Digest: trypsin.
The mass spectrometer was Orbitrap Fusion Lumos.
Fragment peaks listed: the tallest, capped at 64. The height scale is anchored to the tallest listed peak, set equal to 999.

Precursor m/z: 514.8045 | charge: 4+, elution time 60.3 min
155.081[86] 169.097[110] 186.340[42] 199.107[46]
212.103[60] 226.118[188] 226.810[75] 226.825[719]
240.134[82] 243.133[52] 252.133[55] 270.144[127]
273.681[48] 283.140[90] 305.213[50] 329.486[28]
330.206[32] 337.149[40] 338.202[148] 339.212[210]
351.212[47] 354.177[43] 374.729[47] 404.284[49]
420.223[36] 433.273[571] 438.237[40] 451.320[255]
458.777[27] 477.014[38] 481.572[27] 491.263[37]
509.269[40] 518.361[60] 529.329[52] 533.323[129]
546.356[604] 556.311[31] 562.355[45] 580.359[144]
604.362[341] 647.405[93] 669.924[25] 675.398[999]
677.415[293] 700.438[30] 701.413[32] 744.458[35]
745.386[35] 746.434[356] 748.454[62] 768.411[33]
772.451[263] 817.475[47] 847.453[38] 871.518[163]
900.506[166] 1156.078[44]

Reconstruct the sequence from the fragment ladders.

The precursor is at m/z 514.8045, its charge is 4+, and its neutral mass is 2055.189 Da.

We read the y series from the C-terminus, starting from water plus a proton (19.018):
y1 451.320: +432.302 = K(+304.21)
y2 580.359: +129.039 = E
y3 677.415: +97.056 = P
y4 748.454: +71.039 = A
From the end of the y ladder to the whole peptide (MH+): 1307.74 = an unresolved gap

b ladder, read from the N-terminal end, beginning with a proton (1.007):
b1 404.284: +403.277 = V with the terminal +304.21
b2 533.323: +129.039 = E
b3 604.362: +71.039 = A
b4 701.413: +97.051 = P
b5 772.451: +71.038 = A
b6 871.518: +99.067 = V

Between the cleavages of b 871.518 and y 748.454, by the precursor mass: 437.23 = an unresolved gap

What the steps support is (tmtpro)-VEAPAV[437.23 Da]APEK(tmtpro); they leave the rest open.

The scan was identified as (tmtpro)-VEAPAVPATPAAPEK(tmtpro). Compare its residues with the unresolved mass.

PATPA accounts for the 437.23 gap (calc. 437.227).
Calculated mass 2055.186 Da; observed 2055.189 Da.

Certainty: confident
Identified fragments: 240.134 is int. APA, 252.133 is int. PAT-18, 270.144 is int. PAT, 305.213 is whole tag, 330.206 is y3-18(2+), 339.212 is y3(2+), 374.729 is y4(2+), 404.284 is b1, 438.237 is int. PATPA, 451.320 is y1, 458.777 is y6(2+), 509.269 is int. PATPAA, 533.323 is b2, 562.355 is y2-18, 580.359 is y2, 604.362 is b3, 677.415 is y3, 701.413 is b4, 744.458 is a5, 748.454 is y4, 772.451 is b5, 871.518 is b6